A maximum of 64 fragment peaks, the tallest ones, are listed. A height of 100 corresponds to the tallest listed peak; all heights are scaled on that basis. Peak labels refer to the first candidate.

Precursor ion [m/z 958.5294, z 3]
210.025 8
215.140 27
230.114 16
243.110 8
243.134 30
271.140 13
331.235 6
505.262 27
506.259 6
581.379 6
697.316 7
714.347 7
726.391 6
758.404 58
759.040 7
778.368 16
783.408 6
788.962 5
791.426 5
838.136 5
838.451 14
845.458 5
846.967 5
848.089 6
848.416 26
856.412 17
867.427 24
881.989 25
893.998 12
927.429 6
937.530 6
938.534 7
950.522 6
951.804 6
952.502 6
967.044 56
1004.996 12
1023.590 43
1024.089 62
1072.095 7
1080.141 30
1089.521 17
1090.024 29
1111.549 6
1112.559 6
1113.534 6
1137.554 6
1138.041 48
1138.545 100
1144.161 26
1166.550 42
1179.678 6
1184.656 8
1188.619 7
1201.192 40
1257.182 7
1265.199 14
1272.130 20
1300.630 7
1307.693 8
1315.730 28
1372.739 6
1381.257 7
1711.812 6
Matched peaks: y_3 at 331.235, y_5 at 581.379, y_8 at 937.530, y_14(2+) at 788.962, y_16(2+) at 881.989, y_17(2+) at 938.534, y_18(2+) at 967.044, y_19(2+) at 1023.590, y_20(2+) at 1080.141, y_21(2+) at 1144.161, y_22(2+) at 1201.192, y_23(2+) at 1265.199, y_24(2+) at 1315.730, b_2 at 243.134, b_6 at 714.347, b_6-NH3 at 697.316, a_2 at 215.140, y_19(2+)+i at 1024.089
Best candidate: IETQNQLLGIADRLEAGLEQVHLALK isolated at M+1
Estimated confidence: fairly confident, 90%
Mods: none | Bond coverage: 13 of 25 | From protein: Dysferlin (DYSF, O75923) | Location: 672-697 | Protein's organism: Homo sapiens | Precursor neutral mass: 2872.566 Da (M+1 peak) | Order taken from the database: I1-E2, A11-D12, R13-L18, E19-V21, H22-L23, A24-K26

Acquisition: Sample from Homo sapiens. The sample: material: lung tissue; clinical group: lung adenocarcinoma tumor; method: nanoLC-MS/MS, Q Exactive Plus, data-dependent, label-free. The sample was digested using trypsin. Fragment ions were generated by HCD.